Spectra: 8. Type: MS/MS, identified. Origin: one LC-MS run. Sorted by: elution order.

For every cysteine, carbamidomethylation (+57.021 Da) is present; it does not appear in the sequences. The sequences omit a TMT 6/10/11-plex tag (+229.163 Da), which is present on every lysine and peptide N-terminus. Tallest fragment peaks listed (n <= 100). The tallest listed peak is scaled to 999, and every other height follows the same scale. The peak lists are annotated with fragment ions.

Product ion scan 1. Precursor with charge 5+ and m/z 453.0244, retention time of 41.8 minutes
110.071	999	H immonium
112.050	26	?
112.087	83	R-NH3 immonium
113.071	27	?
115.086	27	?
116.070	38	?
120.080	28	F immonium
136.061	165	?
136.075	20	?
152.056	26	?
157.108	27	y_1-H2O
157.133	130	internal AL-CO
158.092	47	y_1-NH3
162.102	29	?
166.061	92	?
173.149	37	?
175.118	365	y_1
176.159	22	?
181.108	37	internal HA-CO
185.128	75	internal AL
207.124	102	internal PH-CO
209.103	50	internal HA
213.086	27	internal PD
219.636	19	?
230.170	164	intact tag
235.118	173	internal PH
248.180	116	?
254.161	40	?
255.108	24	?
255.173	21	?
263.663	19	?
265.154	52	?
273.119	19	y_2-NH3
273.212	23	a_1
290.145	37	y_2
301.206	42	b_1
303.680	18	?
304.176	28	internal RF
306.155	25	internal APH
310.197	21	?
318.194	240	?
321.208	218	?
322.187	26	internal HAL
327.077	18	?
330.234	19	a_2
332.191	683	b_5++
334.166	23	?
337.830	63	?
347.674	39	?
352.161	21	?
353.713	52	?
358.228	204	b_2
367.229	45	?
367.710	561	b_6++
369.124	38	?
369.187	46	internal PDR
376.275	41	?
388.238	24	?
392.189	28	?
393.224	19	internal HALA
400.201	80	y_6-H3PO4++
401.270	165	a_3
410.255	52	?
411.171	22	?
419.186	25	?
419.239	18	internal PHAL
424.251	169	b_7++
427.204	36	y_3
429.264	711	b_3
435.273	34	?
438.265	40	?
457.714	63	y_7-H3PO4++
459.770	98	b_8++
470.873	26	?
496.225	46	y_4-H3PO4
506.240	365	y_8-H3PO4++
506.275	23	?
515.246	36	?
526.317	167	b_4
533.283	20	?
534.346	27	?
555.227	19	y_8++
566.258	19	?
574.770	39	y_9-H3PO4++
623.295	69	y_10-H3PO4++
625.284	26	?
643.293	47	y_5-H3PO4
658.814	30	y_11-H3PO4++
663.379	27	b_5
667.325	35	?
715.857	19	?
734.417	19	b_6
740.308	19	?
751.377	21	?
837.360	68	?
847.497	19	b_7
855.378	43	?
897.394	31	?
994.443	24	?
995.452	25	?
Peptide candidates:
1) AGAPHALAPHPDRFS(+79.97)HDR - 99%
Formula: C93[13C]4H147N31[15N]O29P
Monoisotopic mass: 2260.0854 Da
Backbone bonds with an ion: 12 of 17

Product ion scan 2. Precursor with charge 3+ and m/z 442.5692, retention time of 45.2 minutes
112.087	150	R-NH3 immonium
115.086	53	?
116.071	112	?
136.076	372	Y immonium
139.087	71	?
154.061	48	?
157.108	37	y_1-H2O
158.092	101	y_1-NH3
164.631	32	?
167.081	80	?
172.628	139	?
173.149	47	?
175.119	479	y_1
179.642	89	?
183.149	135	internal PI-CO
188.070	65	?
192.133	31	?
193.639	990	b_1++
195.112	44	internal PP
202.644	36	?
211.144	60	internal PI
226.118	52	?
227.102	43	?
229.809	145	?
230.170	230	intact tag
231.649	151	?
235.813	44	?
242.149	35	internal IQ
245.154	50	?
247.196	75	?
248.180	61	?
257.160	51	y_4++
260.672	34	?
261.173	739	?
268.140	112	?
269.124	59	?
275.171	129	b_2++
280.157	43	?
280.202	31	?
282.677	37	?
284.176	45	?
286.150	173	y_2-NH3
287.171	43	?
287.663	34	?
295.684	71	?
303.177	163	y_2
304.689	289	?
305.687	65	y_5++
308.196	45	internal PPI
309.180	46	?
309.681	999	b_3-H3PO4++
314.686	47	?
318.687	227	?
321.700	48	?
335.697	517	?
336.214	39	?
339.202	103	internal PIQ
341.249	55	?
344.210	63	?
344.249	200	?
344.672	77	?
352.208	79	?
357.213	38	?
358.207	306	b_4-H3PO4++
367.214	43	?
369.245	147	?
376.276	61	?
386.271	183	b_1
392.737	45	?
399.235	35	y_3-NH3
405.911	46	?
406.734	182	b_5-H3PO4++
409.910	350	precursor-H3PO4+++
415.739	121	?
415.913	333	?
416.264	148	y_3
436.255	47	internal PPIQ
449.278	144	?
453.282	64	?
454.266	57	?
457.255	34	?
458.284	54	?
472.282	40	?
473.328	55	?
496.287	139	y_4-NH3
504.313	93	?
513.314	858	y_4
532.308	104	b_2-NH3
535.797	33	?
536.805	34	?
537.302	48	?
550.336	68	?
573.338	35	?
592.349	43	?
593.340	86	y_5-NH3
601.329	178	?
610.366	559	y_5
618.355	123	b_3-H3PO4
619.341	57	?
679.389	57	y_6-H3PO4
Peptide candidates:
1) RYS(+79.97)PPIQR - 99%
Formula: C53[13C]4H94N16[15N]O17P
Monoisotopic mass: 1324.6856 Da
Backbone bonds with an ion: 7 of 7

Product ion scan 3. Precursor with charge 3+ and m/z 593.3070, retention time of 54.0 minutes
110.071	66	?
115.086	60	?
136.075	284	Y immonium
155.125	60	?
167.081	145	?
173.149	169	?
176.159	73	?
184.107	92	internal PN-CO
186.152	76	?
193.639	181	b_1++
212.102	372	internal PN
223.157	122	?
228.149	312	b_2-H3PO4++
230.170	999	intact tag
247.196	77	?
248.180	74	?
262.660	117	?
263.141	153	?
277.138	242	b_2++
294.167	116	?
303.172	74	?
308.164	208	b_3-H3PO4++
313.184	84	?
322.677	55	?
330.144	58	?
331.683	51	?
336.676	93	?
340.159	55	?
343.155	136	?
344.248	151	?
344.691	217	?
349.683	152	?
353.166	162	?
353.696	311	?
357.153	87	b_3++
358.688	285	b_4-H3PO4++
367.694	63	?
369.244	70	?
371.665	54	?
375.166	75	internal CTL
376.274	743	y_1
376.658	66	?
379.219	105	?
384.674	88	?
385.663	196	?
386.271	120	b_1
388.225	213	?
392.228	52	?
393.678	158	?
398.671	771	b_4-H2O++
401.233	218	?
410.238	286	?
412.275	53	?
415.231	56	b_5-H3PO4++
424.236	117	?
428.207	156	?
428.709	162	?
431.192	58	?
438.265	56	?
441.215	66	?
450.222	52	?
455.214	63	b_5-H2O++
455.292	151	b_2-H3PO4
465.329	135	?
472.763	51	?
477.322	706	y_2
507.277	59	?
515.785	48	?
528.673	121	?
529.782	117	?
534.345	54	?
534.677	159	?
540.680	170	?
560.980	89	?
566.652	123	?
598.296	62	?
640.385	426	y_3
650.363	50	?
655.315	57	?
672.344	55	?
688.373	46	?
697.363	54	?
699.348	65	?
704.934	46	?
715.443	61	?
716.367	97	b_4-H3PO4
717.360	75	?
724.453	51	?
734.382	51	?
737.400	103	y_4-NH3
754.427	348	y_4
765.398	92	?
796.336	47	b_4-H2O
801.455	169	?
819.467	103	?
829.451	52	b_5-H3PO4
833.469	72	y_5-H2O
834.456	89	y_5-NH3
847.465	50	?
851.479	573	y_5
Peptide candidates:
1) RS(+79.97)CTLPNYTK - 99%
Formula: C68[13C]8H127N18[15N]2O24PS
Monoisotopic mass: 1776.9000 Da
Backbone bonds with an ion: 8 of 9

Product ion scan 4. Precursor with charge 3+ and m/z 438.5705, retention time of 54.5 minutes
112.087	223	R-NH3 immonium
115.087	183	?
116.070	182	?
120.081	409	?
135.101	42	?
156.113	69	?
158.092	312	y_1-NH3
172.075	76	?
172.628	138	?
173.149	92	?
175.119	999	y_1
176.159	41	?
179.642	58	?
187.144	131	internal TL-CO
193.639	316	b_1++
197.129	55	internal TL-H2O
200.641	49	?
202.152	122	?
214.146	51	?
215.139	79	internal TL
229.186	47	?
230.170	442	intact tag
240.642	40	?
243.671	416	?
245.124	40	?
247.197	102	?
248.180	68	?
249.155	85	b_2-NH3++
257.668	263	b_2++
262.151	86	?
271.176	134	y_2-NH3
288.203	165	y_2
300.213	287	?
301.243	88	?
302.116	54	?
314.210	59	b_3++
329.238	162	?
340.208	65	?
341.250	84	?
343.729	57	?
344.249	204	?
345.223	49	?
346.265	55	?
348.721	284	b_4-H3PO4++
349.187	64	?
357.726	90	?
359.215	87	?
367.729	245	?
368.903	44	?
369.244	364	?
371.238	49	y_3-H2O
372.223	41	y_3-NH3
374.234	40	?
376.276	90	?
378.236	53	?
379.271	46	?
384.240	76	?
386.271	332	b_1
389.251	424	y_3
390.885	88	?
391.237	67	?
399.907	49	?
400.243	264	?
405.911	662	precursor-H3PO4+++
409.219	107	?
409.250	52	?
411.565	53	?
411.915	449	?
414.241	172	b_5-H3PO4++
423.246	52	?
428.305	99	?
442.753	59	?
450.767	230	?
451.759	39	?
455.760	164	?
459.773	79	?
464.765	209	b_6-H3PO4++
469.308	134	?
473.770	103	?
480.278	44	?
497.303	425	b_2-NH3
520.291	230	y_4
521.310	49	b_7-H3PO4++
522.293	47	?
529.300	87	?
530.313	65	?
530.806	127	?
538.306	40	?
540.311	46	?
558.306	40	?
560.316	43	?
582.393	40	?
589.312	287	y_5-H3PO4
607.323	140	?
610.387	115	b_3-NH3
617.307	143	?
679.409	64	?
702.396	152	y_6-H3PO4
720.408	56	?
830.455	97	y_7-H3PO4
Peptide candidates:
1) RQLS(+79.97)MTLR - 99%
Formula: C49[13C]4H98N16[15N]O17PS
Monoisotopic mass: 1312.6889 Da
Backbone bonds with an ion: 7 of 7

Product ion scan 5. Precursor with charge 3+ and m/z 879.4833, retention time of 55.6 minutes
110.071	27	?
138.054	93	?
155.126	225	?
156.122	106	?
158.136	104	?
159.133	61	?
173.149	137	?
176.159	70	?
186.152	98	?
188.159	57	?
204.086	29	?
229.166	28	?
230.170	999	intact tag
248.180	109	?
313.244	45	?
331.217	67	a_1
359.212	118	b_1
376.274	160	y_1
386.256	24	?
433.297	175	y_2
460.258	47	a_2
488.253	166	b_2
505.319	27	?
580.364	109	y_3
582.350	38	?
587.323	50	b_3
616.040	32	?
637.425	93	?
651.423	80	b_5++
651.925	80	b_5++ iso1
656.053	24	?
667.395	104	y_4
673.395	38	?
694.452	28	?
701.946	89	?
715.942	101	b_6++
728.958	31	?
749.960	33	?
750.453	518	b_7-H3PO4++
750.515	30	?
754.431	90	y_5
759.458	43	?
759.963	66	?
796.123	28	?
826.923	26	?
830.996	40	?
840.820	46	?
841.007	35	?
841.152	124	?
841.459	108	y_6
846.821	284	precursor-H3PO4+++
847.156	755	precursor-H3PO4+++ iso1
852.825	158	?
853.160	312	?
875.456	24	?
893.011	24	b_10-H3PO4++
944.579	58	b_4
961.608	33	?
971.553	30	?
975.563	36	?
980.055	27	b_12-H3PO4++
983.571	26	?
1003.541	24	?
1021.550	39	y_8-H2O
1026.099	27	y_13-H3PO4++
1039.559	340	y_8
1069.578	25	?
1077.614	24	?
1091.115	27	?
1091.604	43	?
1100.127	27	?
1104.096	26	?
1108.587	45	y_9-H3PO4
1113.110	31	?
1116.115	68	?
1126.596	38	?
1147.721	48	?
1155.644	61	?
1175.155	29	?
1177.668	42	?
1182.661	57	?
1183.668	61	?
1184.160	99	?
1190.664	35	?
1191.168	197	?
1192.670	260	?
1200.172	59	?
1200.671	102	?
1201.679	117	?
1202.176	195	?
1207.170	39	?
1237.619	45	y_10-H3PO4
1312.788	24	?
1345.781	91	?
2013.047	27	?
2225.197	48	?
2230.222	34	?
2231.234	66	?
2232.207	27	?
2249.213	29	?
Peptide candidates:
1) EEVKKES(+79.97)PTSSSFGK - 99%
Formula: C102[13C]16H195N22[15N]4O38P
Monoisotopic mass: 2635.4281 Da
Backbone bonds with an ion: 13 of 14

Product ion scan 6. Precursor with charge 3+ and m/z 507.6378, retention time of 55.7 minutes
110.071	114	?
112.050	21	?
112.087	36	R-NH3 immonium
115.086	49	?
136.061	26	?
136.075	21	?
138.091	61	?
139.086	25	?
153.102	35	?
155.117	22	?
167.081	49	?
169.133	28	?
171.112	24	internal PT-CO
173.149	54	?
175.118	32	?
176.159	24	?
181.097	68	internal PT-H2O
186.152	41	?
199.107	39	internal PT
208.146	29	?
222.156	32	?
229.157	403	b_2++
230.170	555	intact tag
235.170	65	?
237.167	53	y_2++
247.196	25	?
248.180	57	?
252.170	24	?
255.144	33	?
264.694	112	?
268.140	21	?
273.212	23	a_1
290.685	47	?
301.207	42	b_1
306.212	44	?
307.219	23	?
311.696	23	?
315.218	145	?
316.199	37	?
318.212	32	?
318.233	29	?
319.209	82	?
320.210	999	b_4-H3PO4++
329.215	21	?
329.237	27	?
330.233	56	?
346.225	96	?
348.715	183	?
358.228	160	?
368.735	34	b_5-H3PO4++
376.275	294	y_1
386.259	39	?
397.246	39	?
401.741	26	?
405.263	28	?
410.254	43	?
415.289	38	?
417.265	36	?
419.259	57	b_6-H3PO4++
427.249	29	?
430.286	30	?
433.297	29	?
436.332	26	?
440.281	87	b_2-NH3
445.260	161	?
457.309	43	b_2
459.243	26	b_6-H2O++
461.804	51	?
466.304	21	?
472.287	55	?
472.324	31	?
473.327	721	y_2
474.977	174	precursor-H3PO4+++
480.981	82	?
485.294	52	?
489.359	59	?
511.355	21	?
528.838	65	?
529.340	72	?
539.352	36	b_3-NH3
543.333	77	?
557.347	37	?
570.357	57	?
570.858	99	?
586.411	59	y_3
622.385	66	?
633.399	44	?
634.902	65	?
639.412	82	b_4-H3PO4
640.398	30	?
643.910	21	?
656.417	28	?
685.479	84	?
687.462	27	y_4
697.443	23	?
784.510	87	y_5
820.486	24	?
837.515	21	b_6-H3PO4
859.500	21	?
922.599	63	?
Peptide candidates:
1) ARVT(+79.97)PTLPK - 99%
Formula: C60[13C]8H120N15[15N]2O19P
Monoisotopic mass: 1519.8893 Da
Backbone bonds with an ion: 7 of 8

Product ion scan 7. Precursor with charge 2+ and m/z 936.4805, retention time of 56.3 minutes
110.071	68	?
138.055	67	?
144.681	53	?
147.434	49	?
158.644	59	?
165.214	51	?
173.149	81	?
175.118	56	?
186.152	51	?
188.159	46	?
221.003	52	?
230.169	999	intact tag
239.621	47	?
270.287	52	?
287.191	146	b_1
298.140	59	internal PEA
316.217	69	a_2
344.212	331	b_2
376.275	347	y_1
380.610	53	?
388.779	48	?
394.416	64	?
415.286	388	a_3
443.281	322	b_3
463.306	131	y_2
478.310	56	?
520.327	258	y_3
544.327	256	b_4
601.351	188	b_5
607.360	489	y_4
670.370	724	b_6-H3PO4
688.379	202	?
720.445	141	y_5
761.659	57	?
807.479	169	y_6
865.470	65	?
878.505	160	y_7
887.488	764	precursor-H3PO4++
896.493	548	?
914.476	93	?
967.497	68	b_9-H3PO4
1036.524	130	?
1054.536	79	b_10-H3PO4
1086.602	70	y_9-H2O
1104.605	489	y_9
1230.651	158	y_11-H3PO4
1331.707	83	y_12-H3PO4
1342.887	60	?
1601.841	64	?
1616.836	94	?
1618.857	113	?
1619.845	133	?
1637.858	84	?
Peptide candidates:
1) GGVTGS(+79.97)PEASISGSK - 99%
Formula: C70[13C]8H133N18[15N]2O30P
Monoisotopic mass: 1870.9443 Da
Backbone bonds with an ion: 13 of 14

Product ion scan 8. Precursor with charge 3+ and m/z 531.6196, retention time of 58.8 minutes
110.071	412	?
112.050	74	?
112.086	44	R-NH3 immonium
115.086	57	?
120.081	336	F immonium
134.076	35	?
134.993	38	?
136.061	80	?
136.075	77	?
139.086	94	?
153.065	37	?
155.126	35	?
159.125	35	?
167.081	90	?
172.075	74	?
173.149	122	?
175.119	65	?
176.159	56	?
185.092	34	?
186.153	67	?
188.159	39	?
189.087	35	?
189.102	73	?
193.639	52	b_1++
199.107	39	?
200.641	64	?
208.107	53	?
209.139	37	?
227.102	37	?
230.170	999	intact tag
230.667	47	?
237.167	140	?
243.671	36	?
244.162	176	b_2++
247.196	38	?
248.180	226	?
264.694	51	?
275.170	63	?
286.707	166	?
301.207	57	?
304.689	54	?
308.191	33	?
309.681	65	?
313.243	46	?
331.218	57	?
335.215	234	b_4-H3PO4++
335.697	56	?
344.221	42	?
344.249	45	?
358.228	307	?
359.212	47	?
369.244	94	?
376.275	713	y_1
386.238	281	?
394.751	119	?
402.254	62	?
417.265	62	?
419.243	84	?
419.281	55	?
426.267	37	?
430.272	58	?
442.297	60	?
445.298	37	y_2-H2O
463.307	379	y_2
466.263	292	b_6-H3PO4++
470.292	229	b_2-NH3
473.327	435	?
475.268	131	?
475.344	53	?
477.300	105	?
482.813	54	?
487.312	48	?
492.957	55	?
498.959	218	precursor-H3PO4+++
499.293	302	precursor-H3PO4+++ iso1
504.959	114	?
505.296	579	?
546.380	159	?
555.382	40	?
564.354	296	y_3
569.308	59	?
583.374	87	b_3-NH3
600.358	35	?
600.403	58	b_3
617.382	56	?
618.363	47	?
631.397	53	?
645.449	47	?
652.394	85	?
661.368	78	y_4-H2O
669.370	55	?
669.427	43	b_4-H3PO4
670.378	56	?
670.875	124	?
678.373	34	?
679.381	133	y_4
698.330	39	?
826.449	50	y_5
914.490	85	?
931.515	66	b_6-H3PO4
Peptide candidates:
1) RTLS(+79.97)FDTSK - 99%
Formula: C61[13C]8H116N15[15N]2O23P
Monoisotopic mass: 1591.8377 Da
Backbone bonds with an ion: 8 of 8

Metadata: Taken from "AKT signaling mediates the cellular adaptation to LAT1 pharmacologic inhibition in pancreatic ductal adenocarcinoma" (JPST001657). The analysed material came from Homo sapiens. The study asks how pancreatic cancer cells adapt to pharmacologic inhibition of the amino acid transporter LAT1. MIA PaCa-2 cells were treated with the LAT1 inhibitor JPH203, and a second experiment combined it with the AKT inhibitor MK-2206. Each experiment is one TMT-multiplexed set: the phosphoproteomics set was enriched by IMAC and run as several fractions, and the combination set was run as two runs. The digestion used trypsin. The instrument used was Q Exactive.